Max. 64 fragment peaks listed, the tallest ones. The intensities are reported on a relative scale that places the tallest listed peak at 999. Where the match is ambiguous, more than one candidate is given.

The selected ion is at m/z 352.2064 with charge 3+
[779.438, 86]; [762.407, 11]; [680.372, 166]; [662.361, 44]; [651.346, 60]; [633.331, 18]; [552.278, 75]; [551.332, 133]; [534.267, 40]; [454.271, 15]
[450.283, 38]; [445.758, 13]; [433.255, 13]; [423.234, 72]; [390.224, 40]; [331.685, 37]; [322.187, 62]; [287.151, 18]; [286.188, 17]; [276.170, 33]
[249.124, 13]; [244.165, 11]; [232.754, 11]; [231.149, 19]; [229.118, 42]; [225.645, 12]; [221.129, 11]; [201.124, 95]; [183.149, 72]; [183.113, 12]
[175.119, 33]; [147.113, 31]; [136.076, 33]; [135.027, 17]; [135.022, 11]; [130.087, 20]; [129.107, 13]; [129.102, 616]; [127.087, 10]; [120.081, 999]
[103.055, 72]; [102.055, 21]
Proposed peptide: FKVETFRK (very high, 99%)
Modifications: none | Formula: C50H79N13O12 | Calculated mass: 1053.5971 Da | Backbone bonds with an ion: 6 of 7 | Protein's organism: Mus musculus | Measured neutral mass: 1053.597 Da | Order not shown by the fragments: F6-R7
Peak identities:
immonium F: 120.081
y1-H2O: 129.102
y5: 680.372
y4: 551.332
internal VE-CO: 201.124
y6: 779.438
y5-H2O: 662.361
internal VE: 229.118
internal ETFR: 534.267
y6 2+: 390.224
y3: 450.283
y5-H2O 2+: 331.685
b2: 276.170
y1: 147.113
immonium E: 102.055
y1-NH3: 130.087
y2-NH3: 286.188
y7 2+: 454.271
internal TF: 249.124
y3-NH3: 433.255
y7-NH3 2+: 445.758
y3 2+: 225.645
internal TF-CO: 221.129
y6-NH3: 762.407

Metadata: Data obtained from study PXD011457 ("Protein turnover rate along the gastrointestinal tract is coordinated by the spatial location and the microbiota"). Biological source: Mus musculus. The digesting enzyme was trypsin. Ion dissociation was performed by HCD.